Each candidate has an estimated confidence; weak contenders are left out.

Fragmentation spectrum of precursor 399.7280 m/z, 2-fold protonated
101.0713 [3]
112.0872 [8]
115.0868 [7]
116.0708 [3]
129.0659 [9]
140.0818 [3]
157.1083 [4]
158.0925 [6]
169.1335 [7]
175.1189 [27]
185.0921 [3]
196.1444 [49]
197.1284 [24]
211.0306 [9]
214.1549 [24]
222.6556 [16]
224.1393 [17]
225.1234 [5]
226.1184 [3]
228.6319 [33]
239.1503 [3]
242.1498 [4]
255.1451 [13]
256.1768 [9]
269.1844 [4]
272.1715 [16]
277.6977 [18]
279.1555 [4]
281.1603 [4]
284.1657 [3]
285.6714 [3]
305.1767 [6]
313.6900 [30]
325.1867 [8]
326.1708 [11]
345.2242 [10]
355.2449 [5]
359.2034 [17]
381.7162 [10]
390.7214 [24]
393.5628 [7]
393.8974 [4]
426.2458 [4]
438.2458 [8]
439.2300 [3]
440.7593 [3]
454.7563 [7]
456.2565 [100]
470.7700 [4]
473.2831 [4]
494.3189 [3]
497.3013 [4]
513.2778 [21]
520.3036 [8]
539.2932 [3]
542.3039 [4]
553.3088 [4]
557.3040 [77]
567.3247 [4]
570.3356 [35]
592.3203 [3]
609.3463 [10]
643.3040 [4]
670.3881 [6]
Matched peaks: y1 +R (175.1189), y2 +P (272.1715), y3 +S (359.2034), y4 +P (456.2565), y4^2+ (228.6319), y5 +T (557.3040), y5^2+ (279.1555), y6 +I (670.3881), b2 +QI (242.1498), y1-18 (157.1083), y1-17 (158.0925), y2-17 (255.1451), y4-18 (438.2458), y4-17 (439.2300), y5-18 (539.2932), b2-18 (224.1393), b2-17 (225.1234), b3-18 (325.1867), b3-17 (326.1708), a1 (101.0713), a2 (214.1549), prec-18^2+ (390.7214), internal-PS (185.0921), imm(R-17) (112.0872)
Putative IDs:
1. QITPSPR - 95%
Calculated mass: 797.4396 Da | Precursor mass error: +2.4 ppm | Bonds covered: 6 of 6 | Order not shown by the fragments: none

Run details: Conditions of this sample: material: paint reconstruction (mock-up). Digestion enzyme: trypsin. Fragmentation = HCD.